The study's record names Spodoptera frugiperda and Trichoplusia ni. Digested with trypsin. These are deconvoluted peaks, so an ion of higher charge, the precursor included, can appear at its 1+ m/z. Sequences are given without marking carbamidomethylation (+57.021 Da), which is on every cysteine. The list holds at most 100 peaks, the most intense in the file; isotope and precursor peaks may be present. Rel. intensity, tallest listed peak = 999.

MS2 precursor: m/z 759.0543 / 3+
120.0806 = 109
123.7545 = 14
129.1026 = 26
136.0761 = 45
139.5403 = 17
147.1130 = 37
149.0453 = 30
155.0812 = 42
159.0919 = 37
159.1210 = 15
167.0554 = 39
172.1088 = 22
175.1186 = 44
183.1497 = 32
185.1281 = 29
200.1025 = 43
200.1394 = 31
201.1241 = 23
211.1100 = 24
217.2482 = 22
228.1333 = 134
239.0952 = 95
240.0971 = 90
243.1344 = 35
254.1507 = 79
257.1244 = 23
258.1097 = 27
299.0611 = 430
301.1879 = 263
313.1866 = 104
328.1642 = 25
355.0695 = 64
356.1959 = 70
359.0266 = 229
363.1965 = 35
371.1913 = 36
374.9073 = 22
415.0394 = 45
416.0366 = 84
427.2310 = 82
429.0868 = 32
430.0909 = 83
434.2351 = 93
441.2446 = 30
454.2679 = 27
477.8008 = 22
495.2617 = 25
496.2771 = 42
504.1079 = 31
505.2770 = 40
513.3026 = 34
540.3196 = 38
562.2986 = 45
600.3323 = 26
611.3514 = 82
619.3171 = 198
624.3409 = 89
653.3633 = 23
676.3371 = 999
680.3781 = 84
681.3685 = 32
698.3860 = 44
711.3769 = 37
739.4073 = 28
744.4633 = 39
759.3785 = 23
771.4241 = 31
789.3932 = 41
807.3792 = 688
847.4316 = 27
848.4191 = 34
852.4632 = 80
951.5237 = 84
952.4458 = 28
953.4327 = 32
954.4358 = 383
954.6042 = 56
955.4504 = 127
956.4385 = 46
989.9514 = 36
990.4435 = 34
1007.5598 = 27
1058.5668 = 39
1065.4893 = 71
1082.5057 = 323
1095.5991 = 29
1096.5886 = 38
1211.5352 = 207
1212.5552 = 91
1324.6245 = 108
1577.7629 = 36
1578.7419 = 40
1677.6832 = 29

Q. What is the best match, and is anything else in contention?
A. VQQALASPGVLEQFMGGGAATSR
Assignment confidence: 99%

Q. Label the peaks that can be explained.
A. 120.0806 [immonium F], 155.0812 [internal PG], 172.1088 [internal QA-CO], 175.1186 [y(1)], 185.1281 [internal AL], 200.1025 [internal QA], 200.1394 [a(2)], 211.1100 [b(2)-NH3], 228.1333 [b(2)], 240.0971 [internal EQ-H2O], 243.1344 [internal LE], 254.1507 [internal PGV], 257.1244 [internal QQ], 258.1097 [internal EQ], 313.1866 [internal QAL], 328.1642 [internal QQA], 356.1959 [b(3)], 363.1965 [y(3)], 371.1913 [internal LEQ], 427.2310 [b(4)], 434.2351 [y(4)], 441.2446 [internal QQAL], 496.2771 [internal PGVLE], 505.2770 [y(5)], 540.3196 [b(5)], 562.2986 [y(6)], 611.3514 [b(6)], 619.3171 [y(7)], 676.3371 [y(8)], 680.3781 [b(7)-H2O], 681.3685 [b(7)-NH3], 698.3860 [b(7)], 789.3932 [y(16)²⁺], 807.3792 [y(9)], 852.4632 [b(9)], 951.5237 [b(10)], 954.4358 [y(10)], 1065.4893 [y(11)-NH3], 1082.5057 [y(11)], 1211.5352 [y(12)], 1324.6245 [y(13)], 1577.7629 [y(16)]

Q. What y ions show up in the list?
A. y1, y3, y4, y5, y6, y7, y8, y9, y10, y11, y12, y13 and y16.